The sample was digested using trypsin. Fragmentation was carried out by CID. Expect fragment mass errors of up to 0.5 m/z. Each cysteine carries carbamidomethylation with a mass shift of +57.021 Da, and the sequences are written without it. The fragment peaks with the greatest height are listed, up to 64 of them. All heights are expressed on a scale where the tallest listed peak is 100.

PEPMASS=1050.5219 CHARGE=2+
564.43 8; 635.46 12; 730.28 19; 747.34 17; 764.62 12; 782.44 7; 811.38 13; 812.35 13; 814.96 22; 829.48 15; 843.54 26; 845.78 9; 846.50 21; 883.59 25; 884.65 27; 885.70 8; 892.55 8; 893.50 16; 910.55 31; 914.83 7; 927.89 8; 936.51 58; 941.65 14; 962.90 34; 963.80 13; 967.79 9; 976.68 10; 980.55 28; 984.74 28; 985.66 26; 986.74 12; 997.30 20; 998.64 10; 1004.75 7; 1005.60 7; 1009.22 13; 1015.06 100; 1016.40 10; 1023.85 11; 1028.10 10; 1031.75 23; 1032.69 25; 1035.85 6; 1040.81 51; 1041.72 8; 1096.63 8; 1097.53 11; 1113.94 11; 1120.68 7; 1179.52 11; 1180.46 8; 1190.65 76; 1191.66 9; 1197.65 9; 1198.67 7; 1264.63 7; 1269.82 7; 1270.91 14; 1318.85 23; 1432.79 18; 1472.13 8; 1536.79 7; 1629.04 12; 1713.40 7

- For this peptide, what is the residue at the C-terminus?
  Leucine or isoleucine (L/I)

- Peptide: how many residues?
  The peptide is 18 residues long.

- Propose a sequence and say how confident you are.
  IDWGPVNQPISEEAFERL
ID confidence: secure, 99%
Also possible: none

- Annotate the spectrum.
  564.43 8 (y4); 635.46 12 (y5); 730.28 19 (?); 747.34 17 (?); 764.62 12 (?); 782.44 7 (b7); 811.38 13 (?); 812.35 13 (?); 814.96 22 (y14++); 829.48 15 (?); 843.54 26 (y15++); 845.78 9 (?); 846.50 21 (?); 883.59 25 (?); 884.65 27 (?); 885.70 8 (?); 892.55 8 (b8-H2O); 893.50 16 (y7 or b8-NH3); 910.55 31 (b8); 914.83 7 (?); 927.89 8 (?); 936.51 58 (y16++); 941.65 14 (?); 962.90 34 (?); 963.80 13 (?); 967.79 9 (?); 976.68 10 (?); 980.55 28 (y8); 984.74 28 (?); 985.66 26 (?); 986.74 12 (?); 997.30 20 (?); 998.64 10 (?); 1004.75 7 (?); 1005.60 7 (?); 1009.22 13 (?); 1015.06 100 (?); 1016.40 10 (?); 1023.85 11 (?); 1028.10 10 (?); 1031.75 23 (?); 1032.69 25 (?); 1035.85 6 (?); 1040.81 51 (?); 1041.72 8 (?); 1096.63 8 (?); 1097.53 11 (?); 1113.94 11 (?); 1120.68 7 (b10); 1179.52 11 (?); 1180.46 8 (?); 1190.65 76 (y10); 1191.66 9 (y10 iso1); 1197.65 9 (?); 1198.67 7 (?); 1264.63 7 (?); 1269.82 7 (?); 1270.91 14 (?); 1318.85 23 (y11 or b12-H2O); 1432.79 18 (y12); 1472.13 8 (?); 1536.79 7 (b14); 1629.04 12 (y14); 1713.40 7 (?)

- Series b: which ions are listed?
  b7, b8, b10 and b14.

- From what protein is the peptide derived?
  Phosphoenolpyruvate carboxykinase (ATP) (pckA, P54418), residues 73 to 90.

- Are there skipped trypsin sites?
  1 (after R17).